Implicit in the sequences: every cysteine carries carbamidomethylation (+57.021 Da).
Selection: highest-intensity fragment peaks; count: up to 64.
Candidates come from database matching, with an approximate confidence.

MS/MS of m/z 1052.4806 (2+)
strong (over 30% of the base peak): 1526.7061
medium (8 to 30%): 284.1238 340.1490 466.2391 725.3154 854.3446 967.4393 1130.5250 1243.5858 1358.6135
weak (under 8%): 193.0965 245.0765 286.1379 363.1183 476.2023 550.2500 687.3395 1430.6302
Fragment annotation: {"466.2391": "y3 +QYR", "725.3154": "y6 +GSD", "854.3446": "y7 +E", "967.4393": "y8 +L", "1243.5858": "y10 +LY", "1358.6135": "y11 +D", "1526.7061": "y13 +PA", "245.0765": "b2 +ED", "340.1490": "b3-H2O", "284.1238": "internal PAD", "286.1379": "internal DLG"}
Best match: EDLGYPADLYLEGSDQYR
P(correct): 0.90
Molecular formula: C93H134N22O34
Error: +1.6 ppm
Intensity explained: 80%
Cleavages seen: 8 of 17
Organism: Streptococcus mutans
Neutral mass: 2102.947 Da

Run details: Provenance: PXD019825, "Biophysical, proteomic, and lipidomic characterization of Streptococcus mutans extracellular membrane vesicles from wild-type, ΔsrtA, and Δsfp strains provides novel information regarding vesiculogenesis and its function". Sample species: Streptococcus mutans serotype C. Experimental condition: material: cytoplasmic membrane; medium: Terleckyj defined medium; genotype: srtA deletion. Enzyme used for proteolysis: trypsin. Recorded on Q Exactive HF.